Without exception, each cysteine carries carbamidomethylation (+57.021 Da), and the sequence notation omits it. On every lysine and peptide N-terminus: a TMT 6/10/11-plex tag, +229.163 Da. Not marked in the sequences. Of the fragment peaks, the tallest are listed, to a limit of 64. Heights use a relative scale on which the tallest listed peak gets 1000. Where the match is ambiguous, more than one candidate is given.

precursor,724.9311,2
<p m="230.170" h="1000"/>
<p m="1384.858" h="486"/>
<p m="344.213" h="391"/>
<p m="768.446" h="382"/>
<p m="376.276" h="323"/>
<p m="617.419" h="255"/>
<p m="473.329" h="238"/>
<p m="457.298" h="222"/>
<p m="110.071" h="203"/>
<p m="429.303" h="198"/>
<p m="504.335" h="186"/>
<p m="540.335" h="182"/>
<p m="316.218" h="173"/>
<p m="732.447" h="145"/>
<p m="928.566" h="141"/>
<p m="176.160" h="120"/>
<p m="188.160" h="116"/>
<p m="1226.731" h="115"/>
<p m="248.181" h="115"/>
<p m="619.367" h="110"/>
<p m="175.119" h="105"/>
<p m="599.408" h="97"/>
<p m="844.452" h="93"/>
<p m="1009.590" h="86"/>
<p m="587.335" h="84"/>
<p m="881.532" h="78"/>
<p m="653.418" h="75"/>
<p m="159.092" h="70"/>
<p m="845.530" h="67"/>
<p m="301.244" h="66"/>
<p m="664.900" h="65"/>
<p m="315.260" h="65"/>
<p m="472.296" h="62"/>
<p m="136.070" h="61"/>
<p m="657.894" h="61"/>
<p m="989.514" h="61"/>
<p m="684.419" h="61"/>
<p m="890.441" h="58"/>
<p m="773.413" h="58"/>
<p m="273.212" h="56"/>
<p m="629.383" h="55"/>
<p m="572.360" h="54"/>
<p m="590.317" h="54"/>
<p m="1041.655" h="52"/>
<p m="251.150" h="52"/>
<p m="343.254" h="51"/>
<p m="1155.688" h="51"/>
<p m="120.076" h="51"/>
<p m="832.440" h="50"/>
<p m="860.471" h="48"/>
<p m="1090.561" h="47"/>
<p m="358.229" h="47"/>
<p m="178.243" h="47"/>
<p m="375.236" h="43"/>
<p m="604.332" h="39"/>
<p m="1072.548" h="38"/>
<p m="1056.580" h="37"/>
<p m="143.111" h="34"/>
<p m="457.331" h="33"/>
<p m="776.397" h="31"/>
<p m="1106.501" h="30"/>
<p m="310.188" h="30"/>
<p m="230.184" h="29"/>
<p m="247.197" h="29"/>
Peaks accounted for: 230.170 = intact tag; 316.218 = a1; 344.213 = b1; 376.276 = y1; 429.303 = a2; 457.298 = b2; 504.335 = y2; 540.335 = b3-64; 599.408 = y3-18; 604.332 = b3; 617.419 = y3; 653.418 = b4-64; 732.447 = y4; 768.446 = b5-64; 832.440 = b5; 845.530 = y5; 881.532 = b6-64; 928.566 = y6-64; 1009.590 = b7-64; 1041.655 = y7-64
Potential peptides:
1. NLM(ox)IDIQK - 0.99
Modified residues: oxidation on M3; Calculated monoisotopic mass: 1447.8474 Da; Bond coverage: 7 of 7; Species: Homo sapiens; Residues whose order the peaks leave open: none

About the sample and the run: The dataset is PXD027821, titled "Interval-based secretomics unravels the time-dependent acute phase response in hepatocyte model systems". Sample source (organism): Homo sapiens. Experimental condition: material: secretome (cell culture supernatant). The digest was prepared with trypsin. Acquired on Q Exactive.